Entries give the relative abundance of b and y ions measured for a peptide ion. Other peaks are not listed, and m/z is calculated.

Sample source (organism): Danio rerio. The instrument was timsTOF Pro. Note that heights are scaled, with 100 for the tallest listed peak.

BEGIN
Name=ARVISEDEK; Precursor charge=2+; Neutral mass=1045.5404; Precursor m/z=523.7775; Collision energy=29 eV
m/z,Rel. Int. %,ion
228.146,30.2,b2
276.155,37.3,y2
327.214,18.9,b3
391.182,29.0,y3
440.298,48.5,b4
520.225,12.4,y4
527.330,52.7,b5
607.257,32.0,y5
656.373,100.0,b6
720.341,12.4,y6
771.400,78.1,b7
819.409,30.8,y7
900.442,63.9,b8
END

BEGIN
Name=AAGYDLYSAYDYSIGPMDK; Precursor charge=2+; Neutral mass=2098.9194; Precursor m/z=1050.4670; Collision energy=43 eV
m/z,Rel. Int. %,ion
262.140,26.4,y2
363.166,80.2,b4
393.180,64.8,y3
478.193,75.8,b5
490.233,100.0,y4
547.254,70.3,y5
591.277,54.9,b6
660.339,47.2,y6
747.371,49.4,y7
754.341,50.5,b7
841.373,23.1,b8
910.434,39.6,y8
912.410,28.6,b9
1025.461,11.0,y9
1075.473,52.7,b10
1188.524,11.0,y10
1190.500,43.9,b11
1259.561,25.3,y11
1346.593,45.0,y12
1353.563,20.9,b12
1509.657,12.1,y13
END

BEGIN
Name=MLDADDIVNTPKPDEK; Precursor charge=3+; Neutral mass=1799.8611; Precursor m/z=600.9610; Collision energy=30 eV
m/z,Rel. Int. %,ion
276.155,32.9,y2
357.195,34.2,y6²⁺
360.159,17.1,b3
391.182,52.6,y3
488.235,79.0,y4
514.275,93.4,y9²⁺
570.817,54.0,y10²⁺
628.330,29.0,y11²⁺
661.250,34.2,b6
685.844,63.1,y12²⁺
713.383,51.3,y6
721.362,61.9,y13²⁺
763.364,43.4,b14²⁺
774.334,11.8,b7
778.876,100.0,y14²⁺
814.430,14.5,y7
835.418,52.6,y15²⁺
928.473,54.0,y8
1027.542,25.0,y9
1255.653,14.5,y11
END

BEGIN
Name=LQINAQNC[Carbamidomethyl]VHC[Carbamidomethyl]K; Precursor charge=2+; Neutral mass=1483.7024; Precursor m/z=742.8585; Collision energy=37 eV
m/z,Rel. Int. %,ion
242.150,67.0,b2
307.143,69.1,y2
355.234,81.9,b3
444.202,81.9,y3
469.277,45.8,b4
540.314,21.3,b5
543.271,46.8,y4
668.373,67.0,b6
703.301,61.7,y5
782.416,10.6,b7
817.344,100.0,y6
942.446,10.6,b8
945.403,25.5,y7
1016.440,9.6,y8
1041.515,43.6,b9
1130.483,9.6,y9
1178.573,45.8,b10
1243.567,37.2,y10
END